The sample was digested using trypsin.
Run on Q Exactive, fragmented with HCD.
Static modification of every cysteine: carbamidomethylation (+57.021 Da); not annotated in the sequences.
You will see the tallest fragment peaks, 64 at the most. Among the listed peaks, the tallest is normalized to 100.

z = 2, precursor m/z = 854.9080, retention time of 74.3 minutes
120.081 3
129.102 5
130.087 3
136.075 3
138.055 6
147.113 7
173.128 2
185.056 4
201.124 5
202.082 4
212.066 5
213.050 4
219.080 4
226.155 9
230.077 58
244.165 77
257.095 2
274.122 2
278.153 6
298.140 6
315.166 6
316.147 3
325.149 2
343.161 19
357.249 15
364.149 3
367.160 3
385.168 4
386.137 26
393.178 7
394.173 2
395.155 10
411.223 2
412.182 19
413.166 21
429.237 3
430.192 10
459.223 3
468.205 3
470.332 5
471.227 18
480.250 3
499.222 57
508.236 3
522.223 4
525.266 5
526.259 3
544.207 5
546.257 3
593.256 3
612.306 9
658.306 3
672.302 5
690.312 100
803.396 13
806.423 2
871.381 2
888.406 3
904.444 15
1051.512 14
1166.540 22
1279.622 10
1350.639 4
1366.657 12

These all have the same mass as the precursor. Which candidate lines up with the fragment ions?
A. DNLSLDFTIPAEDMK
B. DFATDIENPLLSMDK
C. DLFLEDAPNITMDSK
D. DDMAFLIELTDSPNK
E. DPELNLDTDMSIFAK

A; DNLSLDFTIPAEDMK. b and y ions matched to peaks: 17 for A, 2 for B, 2 for C, 1 for D and 1 for E.

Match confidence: confident, 99%
Matched peaks: 147.11 -> y1 | 278.15 -> y2 | 393.18 -> y3 | 522.22 -> y4 | 593.26 -> y5 | 690.31 -> y6 | 803.40 -> y7 | 904.44 -> y8 | 1051.51 -> y9 | 526.26 -> y9^2 | 1166.54 -> y10 | 1279.62 -> y11 | 1366.66 -> y12 | 230.08 -> b2 | 343.16 -> b3 | 430.19 -> b4 | 658.31 -> b6 | 129.10 -> y1-H2O | 130.09 -> y1-NH3 | 672.30 -> y6-H2O | 212.07 -> b2-H2O | 213.05 -> b2-NH3 | 325.15 -> b3-H2O | 412.18 -> b4-H2O | 413.17 -> b4-NH3 | 525.27 -> b5-H2O | 888.41 -> b8-H2O | 202.08 -> a2 | 315.17 -> a3 | 173.13 -> LS-CO internal | 201.12 -> LS internal | 298.14 -> PAE internal | 316.15 -> SLD internal | 364.15 -> DFT internal | 411.22 -> IPAE internal | 429.24 -> LSLD internal | 544.21 -> PAEDM internal | 120.08 -> imm. F